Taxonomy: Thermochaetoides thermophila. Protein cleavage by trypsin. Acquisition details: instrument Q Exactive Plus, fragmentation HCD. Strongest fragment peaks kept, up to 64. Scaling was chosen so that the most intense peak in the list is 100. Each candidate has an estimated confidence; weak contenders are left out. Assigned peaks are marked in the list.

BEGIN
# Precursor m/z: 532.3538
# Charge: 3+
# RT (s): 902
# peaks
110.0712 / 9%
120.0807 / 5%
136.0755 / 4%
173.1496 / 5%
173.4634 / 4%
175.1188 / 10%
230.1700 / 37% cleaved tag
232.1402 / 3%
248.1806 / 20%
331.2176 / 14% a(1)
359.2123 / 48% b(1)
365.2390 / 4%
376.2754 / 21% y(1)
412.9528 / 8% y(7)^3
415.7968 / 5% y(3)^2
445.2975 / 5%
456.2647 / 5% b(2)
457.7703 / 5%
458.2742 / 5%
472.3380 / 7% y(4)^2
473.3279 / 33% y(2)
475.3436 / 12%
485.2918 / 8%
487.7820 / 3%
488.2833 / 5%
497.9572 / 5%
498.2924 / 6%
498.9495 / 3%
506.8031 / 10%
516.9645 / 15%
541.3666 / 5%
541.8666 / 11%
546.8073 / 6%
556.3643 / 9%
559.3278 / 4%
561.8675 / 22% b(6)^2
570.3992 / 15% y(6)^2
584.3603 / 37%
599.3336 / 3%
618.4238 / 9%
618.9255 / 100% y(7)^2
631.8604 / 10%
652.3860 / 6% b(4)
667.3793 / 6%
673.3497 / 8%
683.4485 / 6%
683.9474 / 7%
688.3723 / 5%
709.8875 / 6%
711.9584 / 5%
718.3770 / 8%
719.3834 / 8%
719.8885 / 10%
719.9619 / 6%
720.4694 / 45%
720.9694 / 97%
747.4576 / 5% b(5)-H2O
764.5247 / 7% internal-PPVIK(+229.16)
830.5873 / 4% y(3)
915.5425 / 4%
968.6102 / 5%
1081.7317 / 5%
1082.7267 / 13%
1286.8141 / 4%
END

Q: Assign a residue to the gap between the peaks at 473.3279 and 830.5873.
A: The match is lysine (K) with a TMT 6/10/11-plex tag: gap 357.2594, residue mass 357.2579.

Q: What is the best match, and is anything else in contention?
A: (+229.16)-EPPVIK(+229.16)PK(+229.16)
How sure: 0.99
Runners-up: none